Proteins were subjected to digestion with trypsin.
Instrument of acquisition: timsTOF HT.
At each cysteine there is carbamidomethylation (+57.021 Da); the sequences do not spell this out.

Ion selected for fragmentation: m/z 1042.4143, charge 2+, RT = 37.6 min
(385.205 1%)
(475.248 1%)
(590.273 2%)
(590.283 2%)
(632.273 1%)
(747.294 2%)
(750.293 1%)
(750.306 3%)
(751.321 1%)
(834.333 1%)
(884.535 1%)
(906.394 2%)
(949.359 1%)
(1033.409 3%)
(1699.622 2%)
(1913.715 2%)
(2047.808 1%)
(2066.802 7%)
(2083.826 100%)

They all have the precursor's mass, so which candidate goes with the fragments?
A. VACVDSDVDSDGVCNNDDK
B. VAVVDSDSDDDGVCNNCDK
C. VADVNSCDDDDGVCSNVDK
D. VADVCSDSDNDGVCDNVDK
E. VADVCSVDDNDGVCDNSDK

D
Totals of matched b and y ions: 3 for A, 1 for B, 4 for C, 11 for D and 4 for E.

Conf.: 0.99
What each peak is:
475.248 y4
590.273 y5
750.306 y6
906.394 y8
1699.622 y15
1913.715 y17
385.205 b4
632.273 b6
747.294 b7
834.333 b8
949.359 b9
1033.409 p-H2O(2+)